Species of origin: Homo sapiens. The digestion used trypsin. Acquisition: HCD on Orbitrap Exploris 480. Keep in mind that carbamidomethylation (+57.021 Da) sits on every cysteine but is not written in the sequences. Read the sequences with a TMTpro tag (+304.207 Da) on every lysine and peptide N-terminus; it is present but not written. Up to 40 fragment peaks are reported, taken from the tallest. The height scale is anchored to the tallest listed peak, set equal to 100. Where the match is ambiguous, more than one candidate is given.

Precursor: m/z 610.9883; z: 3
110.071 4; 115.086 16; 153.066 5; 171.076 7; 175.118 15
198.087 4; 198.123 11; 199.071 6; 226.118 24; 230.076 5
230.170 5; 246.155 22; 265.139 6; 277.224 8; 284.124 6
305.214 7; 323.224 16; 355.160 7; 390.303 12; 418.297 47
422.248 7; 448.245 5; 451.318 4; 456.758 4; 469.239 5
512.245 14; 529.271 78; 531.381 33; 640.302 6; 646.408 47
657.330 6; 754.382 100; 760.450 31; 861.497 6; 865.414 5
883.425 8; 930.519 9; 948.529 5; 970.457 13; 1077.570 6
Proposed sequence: ILDNTSEPQPGEAR
Estimated probability: 99%
Elemental formula: C71[13C]7H128N20[15N]2O28
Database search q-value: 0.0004
Protein: Carnitine O-palmitoyltransferase 1, liver isoform (CPT1A, P50416)
Protein positions: 366-379
Organism: Homo sapiens
Order taken from the database: P10-E12
Assignments:
110.071 4 (?); 115.086 16 (?); 153.066 5 (?); 171.076 7 (?); 175.118 15 (y(1))
198.087 4 (?); 198.123 11 (int. PQ-CO); 199.071 6 (?); 226.118 24 (int. PQ); 230.076 5 (int. DN)
230.170 5 (?); 246.155 22 (y(2)); 265.139 6 (y(5)++); 277.224 8 (?); 284.124 6 (int. PGE)
305.214 7 (cleaved tag); 323.224 16 (?); 355.160 7 (int. EPQ); 390.303 12 (a(1)); 418.297 47 (b(1))
422.248 7 (?); 448.245 5 (?); 451.318 4 (?); 456.758 4 (?); 469.239 5 (?)
512.245 14 (y(5)-NH3); 529.271 78 (y(5)); 531.381 33 (b(2)); 640.302 6 (y(6)-NH3); 646.408 47 (b(3))
657.330 6 (y(6)); 754.382 100 (y(7)); 760.450 31 (b(4)); 861.497 6 (b(5)); 865.414 5 (y(8)-H2O)
883.425 8 (y(8)); 930.519 9 (b(6)-H2O); 948.529 5 (b(6)); 970.457 13 (y(9)); 1077.570 6 (b(7))